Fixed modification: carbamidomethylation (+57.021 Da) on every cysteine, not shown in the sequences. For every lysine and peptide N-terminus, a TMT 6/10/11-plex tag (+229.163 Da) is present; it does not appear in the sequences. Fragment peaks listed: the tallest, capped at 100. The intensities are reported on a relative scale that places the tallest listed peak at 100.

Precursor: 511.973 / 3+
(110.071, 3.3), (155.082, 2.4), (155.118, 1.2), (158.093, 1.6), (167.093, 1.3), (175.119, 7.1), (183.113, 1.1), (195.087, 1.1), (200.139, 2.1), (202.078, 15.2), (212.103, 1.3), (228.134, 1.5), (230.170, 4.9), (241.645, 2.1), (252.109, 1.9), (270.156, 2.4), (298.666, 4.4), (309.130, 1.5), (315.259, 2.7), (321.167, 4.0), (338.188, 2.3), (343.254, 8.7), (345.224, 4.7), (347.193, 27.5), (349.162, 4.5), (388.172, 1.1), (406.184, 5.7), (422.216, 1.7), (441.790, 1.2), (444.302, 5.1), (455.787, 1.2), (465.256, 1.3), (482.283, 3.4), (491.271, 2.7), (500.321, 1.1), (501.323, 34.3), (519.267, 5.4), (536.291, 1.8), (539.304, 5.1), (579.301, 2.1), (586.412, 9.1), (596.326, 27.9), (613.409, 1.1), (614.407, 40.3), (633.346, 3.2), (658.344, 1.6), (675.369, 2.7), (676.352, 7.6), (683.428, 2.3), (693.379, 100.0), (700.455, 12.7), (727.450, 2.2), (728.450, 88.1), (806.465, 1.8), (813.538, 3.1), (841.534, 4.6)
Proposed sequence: ITGLNIPGGHGIR
Confidence: very high
PTMs: only the fixed ones | Calculated monoisotopic mass: 1532.8990 Da | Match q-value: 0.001 | Observed mass: 1532.897 Da | Residues the ladder does not order: G11-I12
Labelled peaks:
110.071: Imm-H
155.082: internal-PG
158.093: y1-NH3
167.093: internal-GH-CO
175.119: y1
195.087: internal-GH
200.139: internal-LN-CO
212.103: internal-PGG
228.134: internal-LN
230.170: intact tag
241.645: y4++
252.109: internal-GGH
270.156: y5++
298.666: y6++
309.130: internal-GGHG
315.259: a1
343.254: b1
345.224: y3
347.193: y7++
349.162: internal-PGGH
406.184: internal-PGGHG
444.302: b2
465.256: y4-NH3
482.283: y4
501.323: b3
519.267: internal-PGGHGI
539.304: y5
579.301: y6-NH3
586.412: a4
596.326: y6
614.407: b4
676.352: y7-NH3
693.379: y7
700.455: a5
728.450: b5
806.465: y8
813.538: a6
841.534: b6

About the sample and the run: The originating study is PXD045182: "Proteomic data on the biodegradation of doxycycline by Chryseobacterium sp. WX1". The material is from Chryseobacterium sp. P567. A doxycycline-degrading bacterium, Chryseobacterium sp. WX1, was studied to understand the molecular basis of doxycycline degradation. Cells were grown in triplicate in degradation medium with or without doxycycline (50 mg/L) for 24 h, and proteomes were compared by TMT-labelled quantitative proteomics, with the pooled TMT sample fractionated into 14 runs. Experimental condition: strain: WX1; material: cells; time: 24 h; medium: doxycycline degradation medium. Proteolytic enzyme: trypsin. These are HCD spectra acquired on Orbitrap Exploris 480.